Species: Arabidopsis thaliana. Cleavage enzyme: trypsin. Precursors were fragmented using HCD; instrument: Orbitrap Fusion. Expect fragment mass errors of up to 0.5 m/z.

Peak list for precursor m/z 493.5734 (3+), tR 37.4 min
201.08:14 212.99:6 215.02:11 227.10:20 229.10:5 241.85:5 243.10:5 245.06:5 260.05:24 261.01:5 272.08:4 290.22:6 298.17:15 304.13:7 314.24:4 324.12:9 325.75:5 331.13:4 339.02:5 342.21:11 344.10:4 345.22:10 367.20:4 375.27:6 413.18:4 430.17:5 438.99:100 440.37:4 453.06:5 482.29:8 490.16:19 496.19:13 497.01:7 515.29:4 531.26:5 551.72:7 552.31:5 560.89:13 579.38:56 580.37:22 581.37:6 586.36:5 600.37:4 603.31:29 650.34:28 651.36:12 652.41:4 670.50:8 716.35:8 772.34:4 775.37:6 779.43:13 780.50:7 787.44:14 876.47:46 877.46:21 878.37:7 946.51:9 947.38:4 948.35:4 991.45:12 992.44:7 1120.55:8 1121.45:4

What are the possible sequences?
GMAVEDPEAPHGLR (very high, 99%)

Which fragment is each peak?
y8(2+)	438.99
y5	579.38
y8	876.47
b6	603.31
y6	650.34
b3	260.05
y5 isotope	580.37
y8 isotope	877.46
b10-18(2+)	490.16
y7	779.43
y9(2+)	496.19
y10(2+)	560.89
y9	991.45
y6 isotope	651.36
y3	345.22
y10	1120.55
y4	482.29
y7 isotope	780.50
y9 isotope	992.44
y5(2+)	290.22
y10 isotope	1121.45

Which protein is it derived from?
Linoleate 9S-lipoxygenase 1 (LOX1, Q06327), residues 610 to 623 (not unique: other genes encoding it, 1).